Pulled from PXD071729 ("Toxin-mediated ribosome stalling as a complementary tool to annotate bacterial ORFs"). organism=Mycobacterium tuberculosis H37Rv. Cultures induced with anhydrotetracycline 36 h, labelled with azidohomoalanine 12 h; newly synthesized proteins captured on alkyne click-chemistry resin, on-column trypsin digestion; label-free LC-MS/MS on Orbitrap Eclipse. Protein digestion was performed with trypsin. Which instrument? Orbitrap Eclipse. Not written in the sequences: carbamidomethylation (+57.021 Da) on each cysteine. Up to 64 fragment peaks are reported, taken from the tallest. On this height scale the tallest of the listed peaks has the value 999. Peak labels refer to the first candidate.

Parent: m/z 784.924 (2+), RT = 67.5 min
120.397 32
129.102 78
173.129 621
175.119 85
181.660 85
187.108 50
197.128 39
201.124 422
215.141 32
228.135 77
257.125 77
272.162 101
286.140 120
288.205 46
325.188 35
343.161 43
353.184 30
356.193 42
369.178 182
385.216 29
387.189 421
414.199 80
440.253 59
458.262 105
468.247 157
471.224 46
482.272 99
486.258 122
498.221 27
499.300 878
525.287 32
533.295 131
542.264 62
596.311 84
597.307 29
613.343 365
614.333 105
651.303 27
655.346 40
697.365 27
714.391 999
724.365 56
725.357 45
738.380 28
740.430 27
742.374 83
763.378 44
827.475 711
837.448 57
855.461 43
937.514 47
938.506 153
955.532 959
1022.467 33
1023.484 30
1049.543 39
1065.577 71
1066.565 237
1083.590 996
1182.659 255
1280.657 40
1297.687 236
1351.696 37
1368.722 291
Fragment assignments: 175.119 y1; 288.205 y2; 499.300 y4; 613.343 y5; 714.391 y6; 827.475 y7; 955.532 y8; 1083.590 y9; 1182.659 y10; 1297.687 y11; 1368.722 y12; 201.124 b2; 272.162 b3; 387.189 b4; 486.258 b5; 742.374 b7; 855.461 b8; 385.216 y3-NH3; 482.272 y4-NH3; 697.365 y6-NH3; 937.514 y8-H2O; 1065.577 y9-H2O; 1066.565 y9-NH3; 533.295 y9-H2O^2+; 1280.657 y11-NH3; 1351.696 y12-NH3; 369.178 b4-H2O; 468.247 b5-H2O; 596.311 b6-H2O; 724.365 b7-H2O; 837.448 b8-H2O; 173.129 a2; 458.262 a5; 197.128 int(IT-H2O); 215.141 int(IT); 228.135 int(VQ); 257.125 int(QQ); 286.140 int(VAD); 325.188 int(PNL); 343.161 int(DVQ); 356.193 int(VQQ); 414.199 int(ADVQ); 471.224 int(DVQQ)
Peptide candidates:
1) TVADVQQITNPNLR, 0.99
PTMs: none; Elemental formula: C66H113N21O23; Calculated monoisotopic mass: 1567.8318 Da; Matched intensity: 90%; Bonds covered: 11 of 13; Organism: Mycobacterium tuberculosis; Precursor neutral mass: 1567.833 Da; Residues the ladder does not order: T1-V2, P11-N12